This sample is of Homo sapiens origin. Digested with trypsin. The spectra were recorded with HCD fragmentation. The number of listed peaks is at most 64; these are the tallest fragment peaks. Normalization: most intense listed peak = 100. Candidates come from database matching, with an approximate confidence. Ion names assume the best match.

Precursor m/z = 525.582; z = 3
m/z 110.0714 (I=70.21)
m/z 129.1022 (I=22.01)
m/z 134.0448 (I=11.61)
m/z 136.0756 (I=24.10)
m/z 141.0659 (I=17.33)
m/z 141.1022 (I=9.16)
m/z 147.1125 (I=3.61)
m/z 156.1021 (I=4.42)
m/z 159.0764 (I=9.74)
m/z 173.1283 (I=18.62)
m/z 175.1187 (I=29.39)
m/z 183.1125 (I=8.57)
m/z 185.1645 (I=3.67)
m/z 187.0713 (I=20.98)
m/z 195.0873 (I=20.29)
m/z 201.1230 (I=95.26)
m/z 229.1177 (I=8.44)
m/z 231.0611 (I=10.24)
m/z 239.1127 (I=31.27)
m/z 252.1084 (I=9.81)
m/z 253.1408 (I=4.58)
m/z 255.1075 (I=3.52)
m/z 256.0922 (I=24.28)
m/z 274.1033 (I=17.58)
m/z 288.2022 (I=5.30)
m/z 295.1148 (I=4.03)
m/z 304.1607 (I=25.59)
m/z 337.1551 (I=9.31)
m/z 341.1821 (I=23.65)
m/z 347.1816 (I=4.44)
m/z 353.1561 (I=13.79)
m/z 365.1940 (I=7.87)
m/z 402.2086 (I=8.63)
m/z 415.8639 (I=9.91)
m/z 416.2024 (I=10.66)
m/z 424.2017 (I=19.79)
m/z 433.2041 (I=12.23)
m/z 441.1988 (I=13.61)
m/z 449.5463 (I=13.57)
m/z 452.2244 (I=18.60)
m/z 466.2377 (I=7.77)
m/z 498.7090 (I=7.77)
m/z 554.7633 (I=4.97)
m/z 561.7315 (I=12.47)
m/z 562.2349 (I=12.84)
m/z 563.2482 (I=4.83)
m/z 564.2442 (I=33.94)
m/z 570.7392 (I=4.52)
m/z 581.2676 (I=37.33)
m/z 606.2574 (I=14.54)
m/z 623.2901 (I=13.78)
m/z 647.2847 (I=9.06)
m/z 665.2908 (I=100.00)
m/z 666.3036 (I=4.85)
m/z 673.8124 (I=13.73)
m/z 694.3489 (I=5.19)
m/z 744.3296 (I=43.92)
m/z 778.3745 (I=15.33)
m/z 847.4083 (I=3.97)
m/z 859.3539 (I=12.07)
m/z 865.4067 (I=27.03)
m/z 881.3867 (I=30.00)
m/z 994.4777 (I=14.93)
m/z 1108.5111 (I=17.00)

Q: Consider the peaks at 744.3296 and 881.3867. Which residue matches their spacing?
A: Difference 137.0571, in line with histidine (H) (residue mass 137.0589).

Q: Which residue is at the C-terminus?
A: Arginine, R.

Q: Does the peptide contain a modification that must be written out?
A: The answer is no.

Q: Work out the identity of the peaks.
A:
ion	m/z
y1	175.12
y3	452.22
y5	744.33
y6	881.39
y6++	441.20
y8	1108.51
y8++	554.76
y9++	623.29
y9+++	415.86
y10++	673.81
y10+++	449.55
b2	229.12
b5	581.27
b6	694.35
b7++	416.20
b8	994.48
b5-H2O	563.25
b5-NH3	564.24
a2	201.12
internal TH	239.11
internal HN	252.11
internal THN	353.16
internal HNI	365.19
internal ITHN	466.24
immonium H	110.07
immonium Y	136.08

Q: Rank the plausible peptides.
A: DITHNIHYENYR [99%]